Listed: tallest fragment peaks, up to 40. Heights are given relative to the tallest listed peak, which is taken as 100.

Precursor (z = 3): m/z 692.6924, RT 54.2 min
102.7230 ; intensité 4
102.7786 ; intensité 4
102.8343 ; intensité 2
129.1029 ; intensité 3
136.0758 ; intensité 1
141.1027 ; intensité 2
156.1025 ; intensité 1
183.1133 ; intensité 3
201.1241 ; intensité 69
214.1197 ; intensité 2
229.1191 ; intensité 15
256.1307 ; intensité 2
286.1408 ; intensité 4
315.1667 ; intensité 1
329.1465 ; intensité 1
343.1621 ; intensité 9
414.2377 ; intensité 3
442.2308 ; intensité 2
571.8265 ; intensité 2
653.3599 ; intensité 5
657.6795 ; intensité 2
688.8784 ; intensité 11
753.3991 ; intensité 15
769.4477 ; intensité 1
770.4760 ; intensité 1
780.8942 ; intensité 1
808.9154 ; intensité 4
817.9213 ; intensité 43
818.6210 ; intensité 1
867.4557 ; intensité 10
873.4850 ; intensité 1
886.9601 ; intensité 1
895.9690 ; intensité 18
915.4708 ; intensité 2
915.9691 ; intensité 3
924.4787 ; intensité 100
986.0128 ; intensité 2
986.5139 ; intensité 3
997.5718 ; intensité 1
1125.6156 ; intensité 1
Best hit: DLGGVEEAYQEVWRRLVG (90%)
Chemical formula: C92H142N26O29
Mass error: +5.7 ppm
Bonds covered: 8 of 17
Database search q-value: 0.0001
Precursor neutral mass: 2075.055 Da
Annotated peaks: {"y9²⁺": 571.8265, "y10²⁺": 653.3599, "y11²⁺": 688.8784, "y12²⁺": 753.3991, "y13²⁺": 817.9213, "y14²⁺": 867.4557, "y15²⁺": 895.9690, "y16²⁺": 924.4787, "b2": 229.1191, "b3": 286.1408, "b4": 343.1621, "b5": 442.2308, "y6-NH3": 769.4477, "y9-NH3": 1125.6156, "y13-H2O²⁺": 808.9154, "y15-H2O²⁺": 886.9601, "y16-H2O²⁺": 915.4708, "y16-NH3²⁺": 915.9691, "a2": 201.1241, "a4": 315.1667, "a5": 414.2377, "internal GGV": 214.1197, "Imm-Y": 136.0758}

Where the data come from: Organism: Desulfofundulus sp. TPOSR. Digestion enzyme: trypsin. Data were collected with HCD fragmentation on Orbitrap Exploris 480.